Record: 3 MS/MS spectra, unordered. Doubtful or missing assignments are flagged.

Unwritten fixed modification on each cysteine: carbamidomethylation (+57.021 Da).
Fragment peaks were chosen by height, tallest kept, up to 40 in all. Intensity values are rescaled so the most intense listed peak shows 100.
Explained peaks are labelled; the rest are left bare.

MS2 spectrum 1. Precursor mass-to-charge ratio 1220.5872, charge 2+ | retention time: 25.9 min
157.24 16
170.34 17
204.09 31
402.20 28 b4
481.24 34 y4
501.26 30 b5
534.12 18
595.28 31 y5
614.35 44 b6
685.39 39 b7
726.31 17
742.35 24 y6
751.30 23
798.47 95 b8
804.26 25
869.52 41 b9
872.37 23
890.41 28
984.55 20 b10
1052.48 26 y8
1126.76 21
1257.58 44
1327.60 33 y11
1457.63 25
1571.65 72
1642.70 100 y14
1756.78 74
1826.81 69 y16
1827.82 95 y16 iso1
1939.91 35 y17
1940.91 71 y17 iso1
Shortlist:
  KSADVLALADEAGFYFFNGNYK: 99%
Bond coverage: 12 of 21
From protein: ADAMTS-like protein 2 (Adamtsl2, Q7TSK7)
Precursor neutral mass: 2439.160 Da
Order not shown by the fragments: K1-D4, A12-F14, Y15-F16, G19-K22

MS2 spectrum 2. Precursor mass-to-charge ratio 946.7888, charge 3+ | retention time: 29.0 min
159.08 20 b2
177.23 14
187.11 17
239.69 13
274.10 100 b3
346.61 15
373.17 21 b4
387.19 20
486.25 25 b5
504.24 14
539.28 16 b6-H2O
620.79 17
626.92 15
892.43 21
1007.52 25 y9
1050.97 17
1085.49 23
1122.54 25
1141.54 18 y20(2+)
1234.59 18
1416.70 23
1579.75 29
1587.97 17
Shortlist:
  SADVLALADEAGFYFFNGNYKVDSPK: 60%
Precursor neutral mass: 2837.345 Da

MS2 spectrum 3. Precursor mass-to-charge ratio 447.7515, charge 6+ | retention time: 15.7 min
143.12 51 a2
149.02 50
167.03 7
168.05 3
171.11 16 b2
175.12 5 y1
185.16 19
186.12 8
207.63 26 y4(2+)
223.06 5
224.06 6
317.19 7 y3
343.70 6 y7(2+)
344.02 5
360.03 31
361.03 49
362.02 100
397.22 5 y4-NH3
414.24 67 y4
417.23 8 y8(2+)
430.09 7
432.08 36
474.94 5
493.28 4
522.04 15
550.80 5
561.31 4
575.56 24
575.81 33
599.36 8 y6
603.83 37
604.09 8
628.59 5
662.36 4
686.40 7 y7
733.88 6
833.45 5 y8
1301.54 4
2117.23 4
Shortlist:
  AVVIVDDRGRPSGKGIVEFSGKPAAR: 90%
Bond coverage: 7 of 25
From protein: Non-POU domain-containing octamer-binding protein (Nono, Q99K48)
Precursor neutral mass: 2680.465 Da
Order not shown by the fragments: A1-V2, V3-E18, G21-K22

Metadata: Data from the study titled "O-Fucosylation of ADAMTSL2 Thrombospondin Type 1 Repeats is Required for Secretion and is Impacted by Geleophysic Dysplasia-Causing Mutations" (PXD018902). Sample source (organism): Mus musculus. Ni-NTA-purified ADAMTSL2-Myc-6xHis denatured in urea, reduced with TCEP, alkylated with iodoacetamide, digested with trypsin or chymotrypsin, ZipTip desalted; nano-LC C18 30 min gradient, Q Exactive positive mode, top-10 HCD data-dependent MS/MS. Protease: trypsin. Run on Q Exactive, fragmented with HCD.